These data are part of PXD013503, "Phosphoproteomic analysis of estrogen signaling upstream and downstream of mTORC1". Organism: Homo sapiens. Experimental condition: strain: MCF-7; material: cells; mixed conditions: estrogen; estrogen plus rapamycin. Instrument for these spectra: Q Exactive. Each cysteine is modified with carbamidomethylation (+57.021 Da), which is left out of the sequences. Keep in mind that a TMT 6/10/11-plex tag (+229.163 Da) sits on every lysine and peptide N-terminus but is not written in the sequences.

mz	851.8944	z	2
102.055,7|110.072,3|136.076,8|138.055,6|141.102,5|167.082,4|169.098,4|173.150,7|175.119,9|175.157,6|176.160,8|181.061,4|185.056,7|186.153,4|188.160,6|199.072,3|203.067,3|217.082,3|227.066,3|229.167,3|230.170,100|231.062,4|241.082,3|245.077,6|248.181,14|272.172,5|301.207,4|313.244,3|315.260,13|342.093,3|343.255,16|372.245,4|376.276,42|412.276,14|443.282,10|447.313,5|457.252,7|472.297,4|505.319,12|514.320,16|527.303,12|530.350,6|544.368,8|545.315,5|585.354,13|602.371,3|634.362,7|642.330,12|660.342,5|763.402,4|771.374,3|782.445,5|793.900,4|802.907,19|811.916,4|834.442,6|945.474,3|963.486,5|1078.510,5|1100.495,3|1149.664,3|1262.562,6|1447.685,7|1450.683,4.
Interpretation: IS(+79.97)DDEAEEEK
Confidence in the match: 0.99
Next best: -
Precursor mass error: -0.6 ppm
Matched intensity: 53%
Cleavages seen: 8 of 9
Fragment annotation:
- 102.06: immonium E
- 230.17: cleaved tag
- 315.26: a1
- 343.26: b1
- 376.28: y1
- 412.28: b2-H3PO4
- 505.32: y2
- 527.30: b3-H3PO4
- 634.36: y3
- 642.33: b4-H3PO4
- 763.40: y4
- 771.37: b5-H3PO4
- 802.91: precursor-H3PO4++
- 834.44: y5
- 945.47: y6-H2O
- 963.49: y6
- 1078.51: y7
- 1100.50: b8-H3PO4
- 1262.56: y9-H3PO4